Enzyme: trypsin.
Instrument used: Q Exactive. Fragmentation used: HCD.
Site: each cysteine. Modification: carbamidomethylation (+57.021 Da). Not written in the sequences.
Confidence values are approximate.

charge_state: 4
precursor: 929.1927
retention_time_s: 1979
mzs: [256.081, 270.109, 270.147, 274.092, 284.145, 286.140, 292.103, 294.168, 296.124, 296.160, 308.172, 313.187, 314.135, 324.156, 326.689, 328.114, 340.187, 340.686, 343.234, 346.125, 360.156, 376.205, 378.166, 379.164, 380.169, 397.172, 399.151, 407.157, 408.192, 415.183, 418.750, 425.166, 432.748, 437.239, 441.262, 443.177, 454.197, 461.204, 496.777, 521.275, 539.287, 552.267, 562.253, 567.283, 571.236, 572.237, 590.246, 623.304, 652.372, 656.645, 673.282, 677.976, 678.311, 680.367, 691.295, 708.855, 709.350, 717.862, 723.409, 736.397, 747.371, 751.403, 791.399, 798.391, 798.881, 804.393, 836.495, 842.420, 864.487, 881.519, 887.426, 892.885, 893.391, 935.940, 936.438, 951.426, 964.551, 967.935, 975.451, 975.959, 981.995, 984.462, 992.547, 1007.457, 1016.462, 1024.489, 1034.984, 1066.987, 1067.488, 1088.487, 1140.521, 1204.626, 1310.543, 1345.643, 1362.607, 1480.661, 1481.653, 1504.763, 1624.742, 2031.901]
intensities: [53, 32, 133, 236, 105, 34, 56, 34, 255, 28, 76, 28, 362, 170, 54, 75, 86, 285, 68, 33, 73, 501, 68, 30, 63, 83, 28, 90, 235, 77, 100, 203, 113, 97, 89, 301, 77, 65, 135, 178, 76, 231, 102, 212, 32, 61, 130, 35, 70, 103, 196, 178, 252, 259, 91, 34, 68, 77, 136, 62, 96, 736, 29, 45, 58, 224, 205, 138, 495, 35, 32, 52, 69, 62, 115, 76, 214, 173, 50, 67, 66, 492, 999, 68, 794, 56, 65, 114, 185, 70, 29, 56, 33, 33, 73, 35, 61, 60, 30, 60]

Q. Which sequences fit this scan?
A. RHCILAIQPDTEFTPPELDASSFHM[+15.9949]GPELCTK
Confidence in the match: confident

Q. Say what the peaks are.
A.
284.145  b4^2
294.168  b2
296.124  internal PDT-18
296.160  internal TPP
313.187  internal AIQ
314.135  internal PDT
324.156  internal PPE
328.114  internal DTE-18
340.187  internal PEL
340.686  b5^2
346.125  internal DTE
360.156  internal TEF-18
376.205  b6^2
378.166  internal TEF
408.192  y3
432.748  b7^2
437.239  internal PPEL
443.177  internal PDTE
454.197  b3
496.777  b8^2
521.275  y4
539.287  a4
552.267  internal PPELD
567.283  b4
590.246  internal PDTEF
623.304  internal PPELDA
652.372  a5
677.976  y18^3
678.311  y18^3 M+1
680.367  b5
691.295  internal PDTEFT
708.855  b12-18^2
709.350  b12-17^2
717.862  b12^2
723.409  a6
747.371  y6
751.403  b6
791.399  b13^2
804.393  y7
836.495  a7
864.487  b7
887.426  y8-64
935.940  y17-64^2
936.438  y17-64^2 M+1
951.426  y8
964.551  a8
967.935  y17^2
984.462  y18-64^2
992.547  b8
1007.457  y18-18^2
1016.462  y18^2
1024.489  y9-64
1034.984  y19-64^2
1066.987  y19^2
1067.488  y19^2 M+1
1088.487  y9
1140.521  y20^2
1204.626  b10
1480.661  y13
1481.653  y13 M+1
2031.901  y18

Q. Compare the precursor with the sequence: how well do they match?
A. With a calculated m/z of 929.1904, the error comes to +2.5 ppm.

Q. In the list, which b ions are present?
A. b2, b3, b4, b5, b6, b7, b8, b10, b12 and b13.

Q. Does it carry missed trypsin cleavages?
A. Cleavage was missed after R1, for a total of 1.